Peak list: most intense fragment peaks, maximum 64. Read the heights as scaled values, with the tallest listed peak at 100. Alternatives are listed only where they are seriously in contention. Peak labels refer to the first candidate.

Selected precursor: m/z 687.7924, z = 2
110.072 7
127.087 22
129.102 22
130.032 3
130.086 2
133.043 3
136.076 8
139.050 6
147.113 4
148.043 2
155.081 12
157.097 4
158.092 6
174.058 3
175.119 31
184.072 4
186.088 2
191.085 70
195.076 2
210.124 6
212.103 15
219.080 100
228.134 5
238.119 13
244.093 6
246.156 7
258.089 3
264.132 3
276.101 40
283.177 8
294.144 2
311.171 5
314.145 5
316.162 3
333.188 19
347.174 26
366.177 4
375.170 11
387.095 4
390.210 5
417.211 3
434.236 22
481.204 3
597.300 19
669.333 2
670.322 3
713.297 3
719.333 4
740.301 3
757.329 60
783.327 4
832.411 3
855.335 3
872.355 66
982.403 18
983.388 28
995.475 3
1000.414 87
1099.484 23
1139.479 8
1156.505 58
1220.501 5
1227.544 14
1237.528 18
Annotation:
129.102,internal-GV-28
133.043,immonium C(cam)
136.076,immonium Y
155.081,b(2)-64
157.097,internal-GV
158.092,y(1)-17
175.119,y(1)
191.085,a(2)
212.103,b(3)-64
219.080,b(2)
228.134,internal-VQ
244.093,internal-QD
246.156,y(2)
258.089,b(3)-18
276.101,b(3)
311.171,b(4)-64
316.162,y(3)-17
333.188,y(3)
347.174,a(4)
375.170,b(4)
417.211,y(4)-17
434.236,y(4)
597.300,y(5)
740.301,y(6)-17
757.329,y(6)
855.335,y(7)-17
872.355,y(7)
982.403,y(8)-18
983.388,y(8)-17
1000.414,y(8)
1099.484,y(9)
1139.479,y(10)-17
1156.505,y(10)
1227.544,y(11)
Likeliest peptide: M(ox)AGVQDC(cam)YTSAR, 99%
Mods: oxidation on M1 and carbamidomethylation on C7
Calculated mass: 1373.5704 Da
Matched intensity: 84%
Cleavages seen: 11 of 11
Measured neutral mass: 1373.570 Da
Residues the ladder does not order: none

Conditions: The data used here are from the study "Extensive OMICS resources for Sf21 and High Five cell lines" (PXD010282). Organisms in this study: Spodoptera frugiperda and Trichoplusia ni. Conditions of this sample: strain: Sf21; material: cells; extract: tryptic peptides, high pH reversed-phase prefractionated; method: MaxQuant Andromeda peak list, HCD FTMS. enzyme=trypsin. Multiply charged fragments may be listed at their singly charged m/z, since the data were charge-deconvoluted.